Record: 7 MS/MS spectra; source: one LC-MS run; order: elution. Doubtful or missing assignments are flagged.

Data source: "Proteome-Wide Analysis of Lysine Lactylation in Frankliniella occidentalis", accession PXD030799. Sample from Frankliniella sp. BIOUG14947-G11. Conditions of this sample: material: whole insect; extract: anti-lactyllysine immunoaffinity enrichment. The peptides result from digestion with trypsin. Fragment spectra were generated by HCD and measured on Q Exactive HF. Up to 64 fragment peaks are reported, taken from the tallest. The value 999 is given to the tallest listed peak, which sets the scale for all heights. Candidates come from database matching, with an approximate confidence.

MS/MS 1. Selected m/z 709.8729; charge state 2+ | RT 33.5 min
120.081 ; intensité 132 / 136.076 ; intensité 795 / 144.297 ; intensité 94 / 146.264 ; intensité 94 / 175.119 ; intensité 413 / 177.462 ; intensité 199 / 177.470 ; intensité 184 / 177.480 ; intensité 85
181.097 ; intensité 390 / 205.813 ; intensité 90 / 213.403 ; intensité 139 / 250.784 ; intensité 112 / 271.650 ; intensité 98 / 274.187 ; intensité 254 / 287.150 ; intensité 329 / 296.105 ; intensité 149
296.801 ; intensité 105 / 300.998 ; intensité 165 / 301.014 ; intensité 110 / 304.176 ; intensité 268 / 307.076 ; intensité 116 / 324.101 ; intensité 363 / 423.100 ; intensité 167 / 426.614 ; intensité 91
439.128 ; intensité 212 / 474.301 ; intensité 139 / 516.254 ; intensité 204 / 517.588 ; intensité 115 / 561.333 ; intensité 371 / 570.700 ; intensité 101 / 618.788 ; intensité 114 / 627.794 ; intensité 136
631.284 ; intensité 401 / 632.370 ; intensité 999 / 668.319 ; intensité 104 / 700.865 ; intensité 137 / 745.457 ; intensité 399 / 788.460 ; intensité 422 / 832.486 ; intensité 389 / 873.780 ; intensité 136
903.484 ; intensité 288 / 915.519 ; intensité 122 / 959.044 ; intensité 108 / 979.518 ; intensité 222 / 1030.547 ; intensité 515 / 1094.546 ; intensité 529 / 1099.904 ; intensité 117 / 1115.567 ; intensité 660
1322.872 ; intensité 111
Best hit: FRPDDAASK[Lactyl]ALR (40%)
Neutral mass: 1417.731 Da
Peaks accounted for:
120.081 ; intensité 132 immonium F / 136.076 ; intensité 795 unassigned / 144.297 ; intensité 94 unassigned / 146.264 ; intensité 94 unassigned / 175.119 ; intensité 413 y(1) / 177.462 ; intensité 199 unassigned / 177.470 ; intensité 184 unassigned / 177.480 ; intensité 85 unassigned
181.097 ; intensité 390 unassigned / 205.813 ; intensité 90 unassigned / 213.403 ; intensité 139 unassigned / 250.784 ; intensité 112 unassigned / 271.650 ; intensité 98 unassigned / 274.187 ; intensité 254 unassigned / 287.150 ; intensité 329 b(2)-NH3 / 296.105 ; intensité 149 unassigned
296.801 ; intensité 105 unassigned / 300.998 ; intensité 165 unassigned / 301.014 ; intensité 110 unassigned / 304.176 ; intensité 268 b(2) / 307.076 ; intensité 116 unassigned / 324.101 ; intensité 363 unassigned / 423.100 ; intensité 167 unassigned / 426.614 ; intensité 91 unassigned
439.128 ; intensité 212 unassigned / 474.301 ; intensité 139 unassigned / 516.254 ; intensité 204 b(4) / 517.588 ; intensité 115 unassigned / 561.333 ; intensité 371 unassigned / 570.700 ; intensité 101 unassigned / 618.788 ; intensité 114 unassigned / 627.794 ; intensité 136 unassigned
631.284 ; intensité 401 b(5) / 632.370 ; intensité 999 unassigned / 668.319 ; intensité 104 unassigned / 700.865 ; intensité 137 precursor-H2O++ / 745.457 ; intensité 399 unassigned / 788.460 ; intensité 422 y(7) / 832.486 ; intensité 389 unassigned / 873.780 ; intensité 136 unassigned
903.484 ; intensité 288 y(8) / 915.519 ; intensité 122 unassigned / 959.044 ; intensité 108 unassigned / 979.518 ; intensité 222 unassigned / 1030.547 ; intensité 515 unassigned / 1094.546 ; intensité 529 unassigned / 1099.904 ; intensité 117 unassigned / 1115.567 ; intensité 660 y(10)
1322.872 ; intensité 111 unassigned

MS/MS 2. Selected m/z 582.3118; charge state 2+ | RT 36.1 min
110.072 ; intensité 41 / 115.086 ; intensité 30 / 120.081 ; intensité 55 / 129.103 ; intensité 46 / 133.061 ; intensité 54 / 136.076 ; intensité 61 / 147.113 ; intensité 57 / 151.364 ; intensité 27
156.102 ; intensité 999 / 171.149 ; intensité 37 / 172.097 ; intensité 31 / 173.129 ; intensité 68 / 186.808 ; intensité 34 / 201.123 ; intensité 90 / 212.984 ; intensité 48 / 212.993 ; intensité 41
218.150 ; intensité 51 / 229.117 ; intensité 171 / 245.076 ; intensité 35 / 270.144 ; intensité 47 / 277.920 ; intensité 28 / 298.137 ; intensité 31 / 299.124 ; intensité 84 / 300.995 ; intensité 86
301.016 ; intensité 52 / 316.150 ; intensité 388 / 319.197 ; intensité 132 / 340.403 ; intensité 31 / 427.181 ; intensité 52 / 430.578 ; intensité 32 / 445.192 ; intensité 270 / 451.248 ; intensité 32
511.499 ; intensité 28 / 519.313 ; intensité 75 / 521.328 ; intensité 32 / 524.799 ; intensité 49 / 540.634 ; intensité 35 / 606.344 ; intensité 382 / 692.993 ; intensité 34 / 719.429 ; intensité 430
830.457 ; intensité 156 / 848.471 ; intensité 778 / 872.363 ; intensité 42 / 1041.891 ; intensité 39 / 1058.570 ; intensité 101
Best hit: DK[Lactyl]EISSLTAK (90%)
Formula: C49H86N12O20
Error: +0.8 ppm
Neutral mass: 1162.609 Da
Order not shown by the fragments: S6-L7
Peaks accounted for:
110.072 ; intensité 41 unassigned / 115.086 ; intensité 30 unassigned / 120.081 ; intensité 55 unassigned / 129.103 ; intensité 46 y(1)-H2O / 133.061 ; intensité 54 unassigned / 136.076 ; intensité 61 unassigned / 147.113 ; intensité 57 y(1) / 151.364 ; intensité 27 unassigned
156.102 ; intensité 999 unassigned / 171.149 ; intensité 37 unassigned / 172.097 ; intensité 31 unassigned / 173.129 ; intensité 68 unassigned / 186.808 ; intensité 34 unassigned / 201.123 ; intensité 90 y(2)-NH3 / 212.984 ; intensité 48 unassigned / 212.993 ; intensité 41 unassigned
218.150 ; intensité 51 y(2) / 229.117 ; intensité 171 unassigned / 245.076 ; intensité 35 unassigned / 270.144 ; intensité 47 unassigned / 277.920 ; intensité 28 unassigned / 298.137 ; intensité 31 b(2)-H2O / 299.124 ; intensité 84 b(2)-NH3 / 300.995 ; intensité 86 unassigned
301.016 ; intensité 52 unassigned / 316.150 ; intensité 388 b(2) / 319.197 ; intensité 132 y(3) / 340.403 ; intensité 31 unassigned / 427.181 ; intensité 52 b(3)-H2O / 430.578 ; intensité 32 unassigned / 445.192 ; intensité 270 b(3) / 451.248 ; intensité 32 unassigned
511.499 ; intensité 28 unassigned / 519.313 ; intensité 75 y(5) / 521.328 ; intensité 32 unassigned / 524.799 ; intensité 49 y(9)++ / 540.634 ; intensité 35 unassigned / 606.344 ; intensité 382 y(6) / 692.993 ; intensité 34 unassigned / 719.429 ; intensité 430 y(7)
830.457 ; intensité 156 y(8)-H2O / 848.471 ; intensité 778 y(8) / 872.363 ; intensité 42 unassigned / 1041.891 ; intensité 39 unassigned / 1058.570 ; intensité 101 unassigned

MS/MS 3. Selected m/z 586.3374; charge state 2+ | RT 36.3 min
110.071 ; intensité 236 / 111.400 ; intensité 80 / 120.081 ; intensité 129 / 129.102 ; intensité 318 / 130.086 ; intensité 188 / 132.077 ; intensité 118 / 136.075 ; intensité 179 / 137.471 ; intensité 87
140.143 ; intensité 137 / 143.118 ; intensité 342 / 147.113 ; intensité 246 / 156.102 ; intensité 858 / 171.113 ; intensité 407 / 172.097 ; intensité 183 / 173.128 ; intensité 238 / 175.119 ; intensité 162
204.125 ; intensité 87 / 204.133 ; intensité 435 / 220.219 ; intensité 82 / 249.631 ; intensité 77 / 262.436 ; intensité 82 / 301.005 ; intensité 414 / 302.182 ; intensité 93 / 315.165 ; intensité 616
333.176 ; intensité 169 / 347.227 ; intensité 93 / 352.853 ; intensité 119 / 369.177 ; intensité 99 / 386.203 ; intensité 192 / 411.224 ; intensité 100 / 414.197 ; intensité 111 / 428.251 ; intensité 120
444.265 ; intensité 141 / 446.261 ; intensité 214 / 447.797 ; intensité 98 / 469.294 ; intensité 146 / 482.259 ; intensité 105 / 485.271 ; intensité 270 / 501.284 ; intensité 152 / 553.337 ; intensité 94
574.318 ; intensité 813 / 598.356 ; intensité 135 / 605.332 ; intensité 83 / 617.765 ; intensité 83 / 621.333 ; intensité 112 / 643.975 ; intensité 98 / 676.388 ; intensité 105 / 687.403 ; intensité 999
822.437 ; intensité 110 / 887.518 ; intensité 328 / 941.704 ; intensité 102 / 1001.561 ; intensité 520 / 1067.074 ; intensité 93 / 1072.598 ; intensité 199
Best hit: VANK[Lactyl]LGAIEGK (90%)
Formula: C51H90N14O17
Error: -0.5 ppm
Neutral mass: 1170.660 Da
Order not shown by the fragments: G6-A7
Peaks accounted for:
110.071 ; intensité 236 unassigned / 111.400 ; intensité 80 unassigned / 120.081 ; intensité 129 unassigned / 129.102 ; intensité 318 y(1)-H2O / 130.086 ; intensité 188 y(1)-NH3 / 132.077 ; intensité 118 unassigned / 136.075 ; intensité 179 unassigned / 137.471 ; intensité 87 unassigned
140.143 ; intensité 137 unassigned / 143.118 ; intensité 342 a(2) / 147.113 ; intensité 246 y(1) / 156.102 ; intensité 858 unassigned / 171.113 ; intensité 407 b(2) / 172.097 ; intensité 183 unassigned / 173.128 ; intensité 238 unassigned / 175.119 ; intensité 162 unassigned
204.125 ; intensité 87 unassigned / 204.133 ; intensité 435 y(2) / 220.219 ; intensité 82 unassigned / 249.631 ; intensité 77 unassigned / 262.436 ; intensité 82 unassigned / 301.005 ; intensité 414 unassigned / 302.182 ; intensité 93 unassigned / 315.165 ; intensité 616 y(3)-H2O
333.176 ; intensité 169 y(3) / 347.227 ; intensité 93 unassigned / 352.853 ; intensité 119 unassigned / 369.177 ; intensité 99 unassigned / 386.203 ; intensité 192 int ANK[Lactyl] / 411.224 ; intensité 100 unassigned / 414.197 ; intensité 111 unassigned / 428.251 ; intensité 120 y(4)-H2O
444.265 ; intensité 141 y(8)++ / 446.261 ; intensité 214 y(4) / 447.797 ; intensité 98 unassigned / 469.294 ; intensité 146 unassigned / 482.259 ; intensité 105 unassigned / 485.271 ; intensité 270 b(4) / 501.284 ; intensité 152 y(9)++ / 553.337 ; intensité 94 unassigned
574.318 ; intensité 813 y(6) / 598.356 ; intensité 135 b(5) / 605.332 ; intensité 83 unassigned / 617.765 ; intensité 83 unassigned / 621.333 ; intensité 112 unassigned / 643.975 ; intensité 98 unassigned / 676.388 ; intensité 105 unassigned / 687.403 ; intensité 999 y(7)
822.437 ; intensité 110 unassigned / 887.518 ; intensité 328 y(8) / 941.704 ; intensité 102 unassigned / 1001.561 ; intensité 520 y(9) / 1067.074 ; intensité 93 unassigned / 1072.598 ; intensité 199 y(10)

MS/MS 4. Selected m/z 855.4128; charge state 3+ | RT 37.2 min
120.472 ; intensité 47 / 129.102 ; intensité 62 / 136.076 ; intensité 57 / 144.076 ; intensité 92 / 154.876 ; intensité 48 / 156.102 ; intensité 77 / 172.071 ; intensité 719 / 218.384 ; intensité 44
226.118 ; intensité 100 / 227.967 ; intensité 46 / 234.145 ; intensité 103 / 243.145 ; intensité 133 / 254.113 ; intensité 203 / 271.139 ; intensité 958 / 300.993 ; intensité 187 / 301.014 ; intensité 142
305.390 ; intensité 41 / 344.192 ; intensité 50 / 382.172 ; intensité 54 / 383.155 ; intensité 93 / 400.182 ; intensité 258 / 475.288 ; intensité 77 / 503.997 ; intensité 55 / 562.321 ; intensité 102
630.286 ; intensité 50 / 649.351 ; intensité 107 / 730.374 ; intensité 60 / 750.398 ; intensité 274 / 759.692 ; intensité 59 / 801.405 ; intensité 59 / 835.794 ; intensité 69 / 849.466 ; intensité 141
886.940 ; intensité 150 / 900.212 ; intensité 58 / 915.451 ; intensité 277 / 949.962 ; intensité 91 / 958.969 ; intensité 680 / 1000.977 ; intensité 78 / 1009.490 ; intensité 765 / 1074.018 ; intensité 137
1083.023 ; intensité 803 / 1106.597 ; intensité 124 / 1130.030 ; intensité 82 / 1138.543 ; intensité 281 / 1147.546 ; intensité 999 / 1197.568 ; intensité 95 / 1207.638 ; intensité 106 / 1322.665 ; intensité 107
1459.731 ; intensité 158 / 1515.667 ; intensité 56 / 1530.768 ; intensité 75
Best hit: NGVEFTSGGNAAHDTGK[Lactyl]VTSSLQSK (90%)
Formula: C106H170N32O42
Error: +0.6 ppm
Neutral mass: 2563.217 Da
Order not shown by the fragments: N1-G2, G9-N10, G16-K17, L22-Q23, S24-K25
Peaks accounted for:
120.472 ; intensité 47 unassigned / 129.102 ; intensité 62 y(1)-H2O / 136.076 ; intensité 57 unassigned / 144.076 ; intensité 92 a(2) / 154.876 ; intensité 48 unassigned / 156.102 ; intensité 77 unassigned / 172.071 ; intensité 719 b(2) / 218.384 ; intensité 44 unassigned
226.118 ; intensité 100 unassigned / 227.967 ; intensité 46 unassigned / 234.145 ; intensité 103 y(2) / 243.145 ; intensité 133 a(3) / 254.113 ; intensité 203 b(3)-NH3 / 271.139 ; intensité 958 b(3) / 300.993 ; intensité 187 unassigned / 301.014 ; intensité 142 unassigned
305.390 ; intensité 41 unassigned / 344.192 ; intensité 50 y(3)-H2O / 382.172 ; intensité 54 b(4)-H2O / 383.155 ; intensité 93 b(4)-NH3 / 400.182 ; intensité 258 b(4) / 475.288 ; intensité 77 y(4) / 503.997 ; intensité 55 unassigned / 562.321 ; intensité 102 y(5)
630.286 ; intensité 50 b(6)-H2O / 649.351 ; intensité 107 y(6) / 730.374 ; intensité 60 y(13)++ / 750.398 ; intensité 274 y(7) / 759.692 ; intensité 59 unassigned / 801.405 ; intensité 59 y(15)++ / 835.794 ; intensité 69 unassigned / 849.466 ; intensité 141 y(8)
886.940 ; intensité 150 y(17)++ / 900.212 ; intensité 58 unassigned / 915.451 ; intensité 277 y(18)++ / 949.962 ; intensité 91 y(19)-H2O++ / 958.969 ; intensité 680 y(19)++ / 1000.977 ; intensité 78 y(20)-NH3++ / 1009.490 ; intensité 765 y(20)++ / 1074.018 ; intensité 137 y(21)-H2O++
1083.023 ; intensité 803 y(21)++ / 1106.597 ; intensité 124 y(10) / 1130.030 ; intensité 82 unassigned / 1138.543 ; intensité 281 y(22)-H2O++ / 1147.546 ; intensité 999 y(22)++ / 1197.568 ; intensité 95 unassigned / 1207.638 ; intensité 106 y(11) / 1322.665 ; intensité 107 y(12)
1459.731 ; intensité 158 y(13) / 1515.667 ; intensité 56 unassigned / 1530.768 ; intensité 75 y(14)

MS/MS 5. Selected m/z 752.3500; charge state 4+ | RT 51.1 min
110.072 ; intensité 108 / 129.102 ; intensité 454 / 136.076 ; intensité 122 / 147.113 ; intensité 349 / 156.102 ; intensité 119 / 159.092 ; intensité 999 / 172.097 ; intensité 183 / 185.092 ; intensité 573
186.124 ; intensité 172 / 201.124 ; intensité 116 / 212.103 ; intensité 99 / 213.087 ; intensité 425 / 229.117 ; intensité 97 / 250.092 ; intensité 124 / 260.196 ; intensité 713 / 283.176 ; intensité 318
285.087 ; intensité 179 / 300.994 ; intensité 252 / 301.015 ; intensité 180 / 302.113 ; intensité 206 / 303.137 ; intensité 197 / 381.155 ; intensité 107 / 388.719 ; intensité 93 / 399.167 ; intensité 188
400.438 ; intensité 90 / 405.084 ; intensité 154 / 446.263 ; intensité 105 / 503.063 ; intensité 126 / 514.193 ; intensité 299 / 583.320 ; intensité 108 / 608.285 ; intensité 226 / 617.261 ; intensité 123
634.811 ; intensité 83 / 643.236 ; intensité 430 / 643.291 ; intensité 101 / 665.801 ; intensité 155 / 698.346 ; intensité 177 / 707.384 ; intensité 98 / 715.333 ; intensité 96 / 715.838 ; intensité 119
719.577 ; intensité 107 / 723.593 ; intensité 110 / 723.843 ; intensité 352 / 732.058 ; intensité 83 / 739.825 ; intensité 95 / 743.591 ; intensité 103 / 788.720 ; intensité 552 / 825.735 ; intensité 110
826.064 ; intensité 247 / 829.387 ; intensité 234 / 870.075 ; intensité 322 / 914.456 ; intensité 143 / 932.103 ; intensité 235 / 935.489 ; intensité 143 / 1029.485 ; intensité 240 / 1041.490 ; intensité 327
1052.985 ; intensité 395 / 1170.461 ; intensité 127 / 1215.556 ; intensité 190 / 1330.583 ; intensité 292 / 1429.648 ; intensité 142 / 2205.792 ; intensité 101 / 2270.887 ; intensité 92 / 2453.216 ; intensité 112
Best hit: DPWDEPGKPNN[Deamidated]VEVVDWDK[hydroxyisobutyryl]DHADLK at M+1 (20%); DPWDEPGKPN[Deamidated]NVEVVDWDK[hydroxyisobutyryl]DHADLK at M+1 (20%)
Neutral mass: 3005.371 Da (M+1 peak)
Peaks accounted for for the first candidate:
110.072 ; intensité 108 immonium H / 129.102 ; intensité 454 y(1)-H2O / 136.076 ; intensité 122 unassigned / 147.113 ; intensité 349 y(1) / 156.102 ; intensité 119 unassigned / 159.092 ; intensité 999 immonium W / 172.097 ; intensité 183 unassigned / 185.092 ; intensité 573 a(2)
186.124 ; intensité 172 unassigned / 201.124 ; intensité 116 unassigned / 212.103 ; intensité 99 unassigned / 213.087 ; intensité 425 b(2) / 229.117 ; intensité 97 unassigned / 250.092 ; intensité 124 unassigned / 260.196 ; intensité 713 y(2) / 283.176 ; intensité 318 int PGK
285.087 ; intensité 179 unassigned / 300.994 ; intensité 252 unassigned / 301.015 ; intensité 180 unassigned / 302.113 ; intensité 206 unassigned / 303.137 ; intensité 197 unassigned / 381.155 ; intensité 107 b(3)-H2O / 388.719 ; intensité 93 unassigned / 399.167 ; intensité 188 b(3)
400.438 ; intensité 90 unassigned / 405.084 ; intensité 154 unassigned / 446.263 ; intensité 105 y(4) / 503.063 ; intensité 126 unassigned / 514.193 ; intensité 299 b(4) / 583.320 ; intensité 108 y(5) / 608.285 ; intensité 226 unassigned / 617.261 ; intensité 123 b(11)-H2O++
634.811 ; intensité 83 unassigned / 643.236 ; intensité 430 b(5) / 643.291 ; intensité 101 unassigned / 665.801 ; intensité 155 unassigned / 698.346 ; intensité 177 y(6) / 707.384 ; intensité 98 unassigned / 715.333 ; intensité 96 unassigned / 715.838 ; intensité 119 unassigned
719.577 ; intensité 107 unassigned / 723.593 ; intensité 110 unassigned / 723.843 ; intensité 352 unassigned / 732.058 ; intensité 83 unassigned / 739.825 ; intensité 95 unassigned / 743.591 ; intensité 103 unassigned / 788.720 ; intensité 552 unassigned / 825.735 ; intensité 110 unassigned
826.064 ; intensité 247 unassigned / 829.387 ; intensité 234 unassigned / 870.075 ; intensité 322 unassigned / 914.456 ; intensité 143 unassigned / 932.103 ; intensité 235 unassigned / 935.489 ; intensité 143 unassigned / 1029.485 ; intensité 240 unassigned / 1041.490 ; intensité 327 unassigned
1052.985 ; intensité 395 unassigned / 1170.461 ; intensité 127 unassigned / 1215.556 ; intensité 190 unassigned / 1330.583 ; intensité 292 unassigned / 1429.648 ; intensité 142 unassigned / 2205.792 ; intensité 101 unassigned / 2270.887 ; intensité 92 unassigned / 2453.216 ; intensité 112 unassigned

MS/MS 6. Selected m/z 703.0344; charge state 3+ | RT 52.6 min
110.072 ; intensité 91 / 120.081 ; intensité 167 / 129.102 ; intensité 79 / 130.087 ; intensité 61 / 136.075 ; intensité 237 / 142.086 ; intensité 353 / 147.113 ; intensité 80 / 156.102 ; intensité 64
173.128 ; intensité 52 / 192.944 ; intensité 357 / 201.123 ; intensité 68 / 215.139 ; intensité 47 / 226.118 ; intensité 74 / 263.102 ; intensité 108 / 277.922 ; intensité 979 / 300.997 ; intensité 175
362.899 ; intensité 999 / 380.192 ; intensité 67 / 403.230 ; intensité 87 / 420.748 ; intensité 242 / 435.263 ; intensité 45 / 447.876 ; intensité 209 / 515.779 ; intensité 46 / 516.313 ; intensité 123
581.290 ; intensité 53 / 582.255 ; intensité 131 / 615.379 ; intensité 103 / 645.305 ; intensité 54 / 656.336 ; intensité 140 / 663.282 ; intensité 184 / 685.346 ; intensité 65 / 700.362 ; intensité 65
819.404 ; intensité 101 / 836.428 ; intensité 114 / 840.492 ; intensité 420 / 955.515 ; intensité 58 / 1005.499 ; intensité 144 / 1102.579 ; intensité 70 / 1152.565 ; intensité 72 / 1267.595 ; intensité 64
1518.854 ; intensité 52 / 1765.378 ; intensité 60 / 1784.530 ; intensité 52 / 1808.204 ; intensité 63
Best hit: IEHLYYK[Carboxymethyl]FDPQVLQQK (75%)
Neutral mass: 2106.081 Da
Peaks accounted for:
110.072 ; intensité 91 immonium H / 120.081 ; intensité 167 immonium F / 129.102 ; intensité 79 y(1)-H2O / 130.087 ; intensité 61 y(1)-NH3 / 136.075 ; intensité 237 immonium Y / 142.086 ; intensité 353 unassigned / 147.113 ; intensité 80 y(1) / 156.102 ; intensité 64 unassigned
173.128 ; intensité 52 unassigned / 192.944 ; intensité 357 unassigned / 201.123 ; intensité 68 unassigned / 215.139 ; intensité 47 a(2) / 226.118 ; intensité 74 unassigned / 263.102 ; intensité 108 unassigned / 277.922 ; intensité 979 unassigned / 300.997 ; intensité 175 unassigned
362.899 ; intensité 999 unassigned / 380.192 ; intensité 67 b(3) / 403.230 ; intensité 87 y(3) / 420.748 ; intensité 242 y(7)++ / 435.263 ; intensité 45 unassigned / 447.876 ; intensité 209 unassigned / 515.779 ; intensité 46 unassigned / 516.313 ; intensité 123 y(4)
581.290 ; intensité 53 unassigned / 582.255 ; intensité 131 unassigned / 615.379 ; intensité 103 y(5) / 645.305 ; intensité 54 unassigned / 656.336 ; intensité 140 b(5) / 663.282 ; intensité 184 unassigned / 685.346 ; intensité 65 unassigned / 700.362 ; intensité 65 unassigned
819.404 ; intensité 101 b(6) / 836.428 ; intensité 114 unassigned / 840.492 ; intensité 420 y(7) / 955.515 ; intensité 58 y(8) / 1005.499 ; intensité 144 b(7) / 1102.579 ; intensité 70 y(9) / 1152.565 ; intensité 72 b(8) / 1267.595 ; intensité 64 b(9)
1518.854 ; intensité 52 unassigned / 1765.378 ; intensité 60 unassigned / 1784.530 ; intensité 52 unassigned / 1808.204 ; intensité 63 unassigned

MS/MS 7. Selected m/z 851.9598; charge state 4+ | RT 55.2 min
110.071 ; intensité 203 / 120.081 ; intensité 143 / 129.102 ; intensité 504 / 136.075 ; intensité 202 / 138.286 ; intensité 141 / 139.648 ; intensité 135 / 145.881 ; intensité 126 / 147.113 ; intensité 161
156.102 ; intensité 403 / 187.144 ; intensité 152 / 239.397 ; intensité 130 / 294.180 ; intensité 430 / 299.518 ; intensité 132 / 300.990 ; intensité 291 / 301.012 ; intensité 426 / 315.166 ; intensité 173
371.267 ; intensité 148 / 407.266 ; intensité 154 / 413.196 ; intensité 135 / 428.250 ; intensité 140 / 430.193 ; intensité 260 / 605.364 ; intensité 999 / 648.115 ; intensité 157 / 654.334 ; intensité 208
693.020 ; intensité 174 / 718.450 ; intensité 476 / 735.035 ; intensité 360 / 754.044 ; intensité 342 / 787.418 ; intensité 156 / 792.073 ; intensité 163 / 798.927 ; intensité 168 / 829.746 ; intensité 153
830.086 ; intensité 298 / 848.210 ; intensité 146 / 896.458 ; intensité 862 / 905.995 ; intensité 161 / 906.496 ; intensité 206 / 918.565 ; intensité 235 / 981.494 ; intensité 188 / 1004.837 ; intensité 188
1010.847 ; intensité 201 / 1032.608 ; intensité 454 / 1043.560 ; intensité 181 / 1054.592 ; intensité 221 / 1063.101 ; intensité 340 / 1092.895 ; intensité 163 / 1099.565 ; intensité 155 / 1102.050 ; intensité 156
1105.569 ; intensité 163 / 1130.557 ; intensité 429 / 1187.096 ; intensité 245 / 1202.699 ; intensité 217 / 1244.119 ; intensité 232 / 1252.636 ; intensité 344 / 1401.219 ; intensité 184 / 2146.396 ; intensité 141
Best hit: KQDVEVTVDEHPRPQTTLEGLNK[Lactyl]LPTIFK (40%)
Neutral mass: 3403.810 Da
Peaks accounted for:
110.071 ; intensité 203 immonium H / 120.081 ; intensité 143 immonium F / 129.102 ; intensité 504 y(1)-H2O / 136.075 ; intensité 202 unassigned / 138.286 ; intensité 141 unassigned / 139.648 ; intensité 135 unassigned / 145.881 ; intensité 126 unassigned / 147.113 ; intensité 161 y(1)
156.102 ; intensité 403 unassigned / 187.144 ; intensité 152 unassigned / 239.397 ; intensité 130 unassigned / 294.180 ; intensité 430 y(2) / 299.518 ; intensité 132 unassigned / 300.990 ; intensité 291 unassigned / 301.012 ; intensité 426 unassigned / 315.166 ; intensité 173 int NK[Lactyl]
371.267 ; intensité 148 unassigned / 407.266 ; intensité 154 y(3) / 413.196 ; intensité 135 unassigned / 428.250 ; intensité 140 int LNK[Lactyl] / 430.193 ; intensité 260 unassigned / 605.364 ; intensité 999 y(5) / 648.115 ; intensité 157 unassigned / 654.334 ; intensité 208 b(17)+++
693.020 ; intensité 174 unassigned / 718.450 ; intensité 476 y(6) / 735.035 ; intensité 360 b(19)+++ / 754.044 ; intensité 342 b(20)+++ / 787.418 ; intensité 156 unassigned / 792.073 ; intensité 163 unassigned / 798.927 ; intensité 168 unassigned / 829.746 ; intensité 153 b(22)+++
830.086 ; intensité 298 b(22)+++ isotope / 848.210 ; intensité 146 unassigned / 896.458 ; intensité 862 b(23)+++ / 905.995 ; intensité 161 unassigned / 906.496 ; intensité 206 unassigned / 918.565 ; intensité 235 y(7) / 981.494 ; intensité 188 unassigned / 1004.837 ; intensité 188 unassigned
1010.847 ; intensité 201 unassigned / 1032.608 ; intensité 454 y(8) / 1043.560 ; intensité 181 unassigned / 1054.592 ; intensité 221 y(18)-NH3++ / 1063.101 ; intensité 340 y(18)++ / 1092.895 ; intensité 163 y(28)+++ / 1099.565 ; intensité 155 unassigned / 1102.050 ; intensité 156 b(19)++
1105.569 ; intensité 163 unassigned / 1130.557 ; intensité 429 b(20)++ / 1187.096 ; intensité 245 b(21)++ / 1202.699 ; intensité 217 y(10) / 1244.119 ; intensité 232 b(22)++ / 1252.636 ; intensité 344 unassigned / 1401.219 ; intensité 184 unassigned / 2146.396 ; intensité 141 unassigned